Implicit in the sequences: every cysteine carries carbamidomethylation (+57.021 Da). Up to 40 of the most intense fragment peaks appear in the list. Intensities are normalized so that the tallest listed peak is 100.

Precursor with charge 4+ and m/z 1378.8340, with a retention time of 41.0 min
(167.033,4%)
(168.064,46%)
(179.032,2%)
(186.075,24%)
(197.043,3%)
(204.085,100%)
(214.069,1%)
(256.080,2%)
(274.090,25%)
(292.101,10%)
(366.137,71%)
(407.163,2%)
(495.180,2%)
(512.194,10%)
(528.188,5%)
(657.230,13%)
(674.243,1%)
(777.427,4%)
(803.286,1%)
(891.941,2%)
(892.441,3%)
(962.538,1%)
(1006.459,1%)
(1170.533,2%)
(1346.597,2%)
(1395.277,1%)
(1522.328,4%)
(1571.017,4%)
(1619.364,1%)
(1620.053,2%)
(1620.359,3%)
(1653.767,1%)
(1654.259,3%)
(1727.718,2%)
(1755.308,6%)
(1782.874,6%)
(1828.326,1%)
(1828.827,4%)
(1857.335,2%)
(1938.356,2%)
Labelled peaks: none made
Best match: no reliable match
Observed mass: 5511.307 Da

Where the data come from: The peptides result from digestion with trypsin. Ions fragmented via HCD.